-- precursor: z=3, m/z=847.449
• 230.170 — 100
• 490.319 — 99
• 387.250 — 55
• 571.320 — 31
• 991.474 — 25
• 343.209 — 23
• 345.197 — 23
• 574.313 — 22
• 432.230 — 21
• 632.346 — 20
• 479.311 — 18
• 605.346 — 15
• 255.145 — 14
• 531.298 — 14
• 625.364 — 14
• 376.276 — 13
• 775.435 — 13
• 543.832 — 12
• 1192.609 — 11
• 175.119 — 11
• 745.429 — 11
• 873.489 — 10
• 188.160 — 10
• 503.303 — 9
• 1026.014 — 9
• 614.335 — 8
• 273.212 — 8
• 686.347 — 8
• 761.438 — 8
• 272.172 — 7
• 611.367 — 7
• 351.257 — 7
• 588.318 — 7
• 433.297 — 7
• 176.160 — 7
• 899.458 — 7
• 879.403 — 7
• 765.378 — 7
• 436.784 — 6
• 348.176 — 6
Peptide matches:
1. (+229.16)-DSVTLQW(+3.99)EK(+229.16)PEC(+57.02)DGGK(+229.16) | good
PTMs: a TMT 6/10/11-plex tag on the N-terminus, oxidation to kynurenine on W7, a TMT 6/10/11-plex tag on K9, carbamidomethylation on C12 and a TMT 6/10/11-plex tag on K16
Chemical formula: C101[13C]12H181N24[15N]3O36S
Backbone bonds with an ion: 13 of 15
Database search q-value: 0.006
Protein match: Titin (Ttn, A2ASS6)
Species: Mus musculus
Neutral mass: 2539.325 Da
Stretches of unproven order: W7-E8, P10-E11
Annotated peaks: 230.170 tag ion, 490.319 y3+, 991.474 y7+, 345.197 b1+, 432.230 b2+, 632.346 b4+, 605.346 y4+, 531.298 b3+, 376.276 y1+, 775.435 b9++, 1192.609 b8+, 745.429 b5+, 873.489 b6+, 503.303 a3+, 1026.014 b13++, 614.335 b4-H2O+, 588.318 y4-NH3+, 433.297 y2+, 765.378 y5+

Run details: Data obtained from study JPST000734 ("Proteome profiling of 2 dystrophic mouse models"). The sample derives from Mus musculus. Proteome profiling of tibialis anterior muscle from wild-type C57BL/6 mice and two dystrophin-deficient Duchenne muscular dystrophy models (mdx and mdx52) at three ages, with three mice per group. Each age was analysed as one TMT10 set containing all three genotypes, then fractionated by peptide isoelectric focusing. Sample details: strain: C57BL/6 background; material: tibialis anterior muscle; health: mixed: healthy and Duchenne muscular dystrophy models; time: 16 weeks of age; multiplexed genotypes: wild type, mdx, mdx52 (3 mice each); fraction: IEF fraction 29. The protein sample was treated with trypsin for digestion. The peptide ions were fragmented by HCD; the mass spectrometer was Q Exactive.